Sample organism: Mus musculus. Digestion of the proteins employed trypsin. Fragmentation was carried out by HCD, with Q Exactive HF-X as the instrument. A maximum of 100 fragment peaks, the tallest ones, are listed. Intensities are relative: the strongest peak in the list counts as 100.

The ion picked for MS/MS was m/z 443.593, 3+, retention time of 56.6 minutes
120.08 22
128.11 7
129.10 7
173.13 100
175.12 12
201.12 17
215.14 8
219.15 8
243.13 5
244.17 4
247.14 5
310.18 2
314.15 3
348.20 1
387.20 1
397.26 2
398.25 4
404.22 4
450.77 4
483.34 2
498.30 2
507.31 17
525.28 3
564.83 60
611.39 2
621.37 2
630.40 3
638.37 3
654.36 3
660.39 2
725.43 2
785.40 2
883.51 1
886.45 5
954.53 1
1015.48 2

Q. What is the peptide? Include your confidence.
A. SIDLNRLITQR
P(correct): 99%
Not ruled out: -

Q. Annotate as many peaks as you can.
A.
173.13 → a2
175.12 → y1
201.12 → b2
215.14 → int(IT)
387.20 → y3-NH3
404.22 → y3
450.77 → y7++
507.31 → y8++
564.83 → y9++
621.37 → y10++
630.40 → y5
883.51 → y7-NH3
Apparently also in the isolation window: SIIETMEQHLK (3+, m/z 443.57): y3 397.26, y5 654.36, y6 785.40, y7 886.45, y8 1015.48